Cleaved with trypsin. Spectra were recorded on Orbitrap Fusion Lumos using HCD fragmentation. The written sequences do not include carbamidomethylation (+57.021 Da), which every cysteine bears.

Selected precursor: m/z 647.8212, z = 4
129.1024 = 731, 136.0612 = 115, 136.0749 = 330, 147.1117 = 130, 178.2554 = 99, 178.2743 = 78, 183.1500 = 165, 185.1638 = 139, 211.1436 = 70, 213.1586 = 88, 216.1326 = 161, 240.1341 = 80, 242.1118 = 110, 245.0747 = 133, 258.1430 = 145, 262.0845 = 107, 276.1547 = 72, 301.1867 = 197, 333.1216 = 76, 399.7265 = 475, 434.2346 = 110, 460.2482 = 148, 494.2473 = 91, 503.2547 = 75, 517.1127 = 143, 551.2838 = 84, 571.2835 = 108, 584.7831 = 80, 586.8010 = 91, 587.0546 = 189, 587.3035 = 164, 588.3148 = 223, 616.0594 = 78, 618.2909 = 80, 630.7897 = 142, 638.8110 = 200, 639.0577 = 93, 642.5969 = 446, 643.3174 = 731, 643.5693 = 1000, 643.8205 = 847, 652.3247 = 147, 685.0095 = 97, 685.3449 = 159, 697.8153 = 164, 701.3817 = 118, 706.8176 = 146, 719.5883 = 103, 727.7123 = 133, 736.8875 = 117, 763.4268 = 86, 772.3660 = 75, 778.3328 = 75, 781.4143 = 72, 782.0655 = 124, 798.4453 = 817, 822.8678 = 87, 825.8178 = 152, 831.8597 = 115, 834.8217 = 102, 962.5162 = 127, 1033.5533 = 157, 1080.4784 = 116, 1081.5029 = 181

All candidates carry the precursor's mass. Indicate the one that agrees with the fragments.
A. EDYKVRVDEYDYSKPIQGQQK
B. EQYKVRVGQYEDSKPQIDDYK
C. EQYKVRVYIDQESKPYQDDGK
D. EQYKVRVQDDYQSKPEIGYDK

EDYKVRVDEYDYSKPIQGQQK, option A.

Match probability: 0.99
Fragment annotation: 147.1117 is y1 +K | 460.2482 is y4 +GQQ | 588.3148 is y5 +Q | 701.3817 is y6 +I | 798.4453 is y7 +P | 399.7265 is y7^2+ | 685.0095 is y17^3+ | 727.7123 is y18^3+ +K | 782.0655 is y19^3+ +Y | 586.8010 is y19^4+ | 245.0747 is b2 +ED | 503.2547 is b8^2+ | 706.8176 is b11^2+ +EYD | 831.8597 is b13^2+ +YS | 129.1024 is y1-H2O | 258.1430 is y2-NH3 | 571.2835 is y5-NH3 | 781.4143 is y7-NH3 | 494.2473 is b8-H2O^2+ | 697.8153 is b11-H2O^2+ | 822.8678 is b13-H2O^2+ | 643.3174 is parent-H2O^4+ | 643.5693 is parent-NH3^4+ | 183.1500 is internal PI-CO | 211.1436 is internal PI | 216.1326 is internal SK | 136.0749 is imm Y | 587.0546 is y19^4+ isotope | 587.3035 is y19^4+ 2nd isotope | 643.8205 is parent-NH3^4+ isotope | 685.3449 is y17^3+ isotope